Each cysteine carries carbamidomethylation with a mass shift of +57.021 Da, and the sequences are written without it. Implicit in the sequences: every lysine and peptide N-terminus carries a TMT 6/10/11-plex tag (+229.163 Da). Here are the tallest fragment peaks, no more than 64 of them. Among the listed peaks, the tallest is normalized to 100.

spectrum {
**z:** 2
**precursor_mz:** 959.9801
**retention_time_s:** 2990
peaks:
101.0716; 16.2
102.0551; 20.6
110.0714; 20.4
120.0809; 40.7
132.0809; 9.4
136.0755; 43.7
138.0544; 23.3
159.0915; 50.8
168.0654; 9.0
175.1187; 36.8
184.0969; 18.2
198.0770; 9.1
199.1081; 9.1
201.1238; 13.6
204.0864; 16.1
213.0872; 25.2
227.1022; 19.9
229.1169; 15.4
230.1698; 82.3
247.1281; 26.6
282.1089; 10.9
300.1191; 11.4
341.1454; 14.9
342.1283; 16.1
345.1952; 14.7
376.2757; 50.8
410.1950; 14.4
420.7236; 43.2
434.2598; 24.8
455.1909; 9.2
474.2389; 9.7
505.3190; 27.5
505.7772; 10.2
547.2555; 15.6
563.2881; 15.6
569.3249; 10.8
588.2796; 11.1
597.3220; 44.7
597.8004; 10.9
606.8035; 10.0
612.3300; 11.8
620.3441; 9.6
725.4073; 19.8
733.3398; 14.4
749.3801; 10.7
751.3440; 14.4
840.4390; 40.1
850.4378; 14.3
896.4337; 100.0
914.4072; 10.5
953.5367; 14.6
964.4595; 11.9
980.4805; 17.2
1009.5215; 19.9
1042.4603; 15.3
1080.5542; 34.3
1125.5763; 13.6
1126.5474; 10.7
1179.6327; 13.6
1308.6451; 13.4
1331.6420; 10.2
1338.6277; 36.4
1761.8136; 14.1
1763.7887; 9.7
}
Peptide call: DENYYQLEELAFR - fairly high, 90%
Formula: C84[13C]4H128N19[15N]O28
Intensity explained: 25%
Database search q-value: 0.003
Source protein: Microtubule-actin cross-linking factor 1, isoforms 1/2/3/4/5 (MACF1, Q9UPN3)
Species: Homo sapiens
Peak annotations:
101.07: Imm-Q
102.06: Imm-E
120.08: Imm-F
136.08: Imm-Y
175.12: y1
230.17: tag ion
345.20: b1
474.24: b2
588.28: b3
733.34: b4-H2O
751.34: b4
914.41: b5
1042.46: b6
1331.64: y10

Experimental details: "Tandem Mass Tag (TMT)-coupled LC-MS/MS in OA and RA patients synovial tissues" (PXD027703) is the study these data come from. Sample species: Homo sapiens. Sample conditions: run type: fraction series; material: synovial tissue; mixed groups: rheumatoid arthritis pools and osteoarthritis pools; extract: high pH reversed-phase peptide fraction. The digestion used trypsin. The instrument was Q Exactive, and the fragmentation method was HCD.